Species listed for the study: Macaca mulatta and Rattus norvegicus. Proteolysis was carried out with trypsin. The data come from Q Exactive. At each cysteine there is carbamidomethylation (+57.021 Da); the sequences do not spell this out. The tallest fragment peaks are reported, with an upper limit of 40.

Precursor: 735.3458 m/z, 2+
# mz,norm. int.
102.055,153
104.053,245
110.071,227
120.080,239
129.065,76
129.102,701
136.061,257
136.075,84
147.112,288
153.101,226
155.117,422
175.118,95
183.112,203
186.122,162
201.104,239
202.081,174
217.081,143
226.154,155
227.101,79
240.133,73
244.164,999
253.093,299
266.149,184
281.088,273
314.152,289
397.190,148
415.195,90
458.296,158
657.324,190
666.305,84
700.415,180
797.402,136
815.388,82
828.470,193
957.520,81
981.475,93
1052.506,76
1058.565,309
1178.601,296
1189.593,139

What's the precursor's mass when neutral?
The value is 1468.677 Da, the product of (m/z − 1.00728) and 2.

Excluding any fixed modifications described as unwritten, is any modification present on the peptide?
Yes, the following: phosphorylation on S1.

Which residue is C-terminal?
Lysine, written K.

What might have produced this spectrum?
S[Phospho]IMTEQLETIPK
Confidence in the match: 99%

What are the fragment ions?
Imm-E (102.055), Imm-M (104.053), y1-H2O (129.102), y1 (147.112), b2-H3PO4 (183.112), y2-H2O (226.154), y2 (244.164), a2 (253.093), b2 (281.088), b3-H3PO4 (314.152), b4-H3PO4 (415.195), y4 (458.296), y6 (700.415), y7 (828.470), y8 (957.520), y9 (1058.565), y10 (1189.593)

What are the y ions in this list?
y1, y2, y4, y6, y7, y8, y9 and y10.

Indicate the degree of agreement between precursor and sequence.
Expected m/z 735.3515; deviation -7.8 ppm.